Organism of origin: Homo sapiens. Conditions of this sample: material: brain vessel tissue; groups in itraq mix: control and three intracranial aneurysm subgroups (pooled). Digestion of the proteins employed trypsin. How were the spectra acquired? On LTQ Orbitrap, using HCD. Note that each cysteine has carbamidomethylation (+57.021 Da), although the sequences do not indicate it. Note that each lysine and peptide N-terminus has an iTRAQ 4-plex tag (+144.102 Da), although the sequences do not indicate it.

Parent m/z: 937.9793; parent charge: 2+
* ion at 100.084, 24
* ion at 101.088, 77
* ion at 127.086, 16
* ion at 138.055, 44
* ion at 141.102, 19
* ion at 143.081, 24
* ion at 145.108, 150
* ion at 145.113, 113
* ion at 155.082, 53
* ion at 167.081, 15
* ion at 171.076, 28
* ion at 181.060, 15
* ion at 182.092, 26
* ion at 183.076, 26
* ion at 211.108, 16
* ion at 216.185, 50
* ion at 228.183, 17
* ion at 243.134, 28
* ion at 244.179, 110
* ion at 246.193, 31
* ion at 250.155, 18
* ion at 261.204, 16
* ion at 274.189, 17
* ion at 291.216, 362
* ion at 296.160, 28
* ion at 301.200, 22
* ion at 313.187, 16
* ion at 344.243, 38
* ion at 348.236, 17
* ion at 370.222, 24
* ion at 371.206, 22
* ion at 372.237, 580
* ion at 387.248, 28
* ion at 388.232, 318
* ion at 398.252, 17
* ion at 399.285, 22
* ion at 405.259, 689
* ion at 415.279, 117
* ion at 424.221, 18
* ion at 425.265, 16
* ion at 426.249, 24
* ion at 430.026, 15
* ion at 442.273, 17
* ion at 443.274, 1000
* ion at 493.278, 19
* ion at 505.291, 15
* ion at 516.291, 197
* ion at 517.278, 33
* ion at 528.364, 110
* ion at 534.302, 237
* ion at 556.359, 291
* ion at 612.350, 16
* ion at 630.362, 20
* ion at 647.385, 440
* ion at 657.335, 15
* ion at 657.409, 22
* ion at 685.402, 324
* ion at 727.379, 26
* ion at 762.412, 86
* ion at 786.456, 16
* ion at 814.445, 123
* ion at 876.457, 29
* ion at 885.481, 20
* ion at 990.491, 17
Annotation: 291.216 [y1 +K] | 405.259 [y2 +N] | 534.302 [y3 +E] | 647.385 [y4 +L] | 762.412 [y5 +D] | 876.457 [y6 +N] | 990.491 [y7 +N] | 244.179 [b1 +V] | 372.237 [b2 +Q] | 443.274 [b3 +A] | 556.359 [b4 +L] | 685.402 [b5 +E] | 814.445 [b6 +E] | 885.481 [b7 +A] | 274.189 [y1-NH3] | 387.248 [y2-H2O] | 388.232 [y2-NH3] | 516.291 [y3-H2O] | 517.278 [y3-NH3] | 630.362 [y4-NH3] | 425.265 [b3-H2O] | 426.249 [b3-NH3] | 216.185 [a1] | 344.243 [a2] | 415.279 [a3] | 528.364 [a4] | 657.409 [a5] | 243.134 [LE internal] | 313.187 [QAL internal]
Peptide: VQALEEANNDLENK
Probability: 0.99
Modifications: only the fixed ones
Molecular formula: C73[13C]6H131N21[15N]2O29
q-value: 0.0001
Organism: Homo sapiens
Order taken from the database: none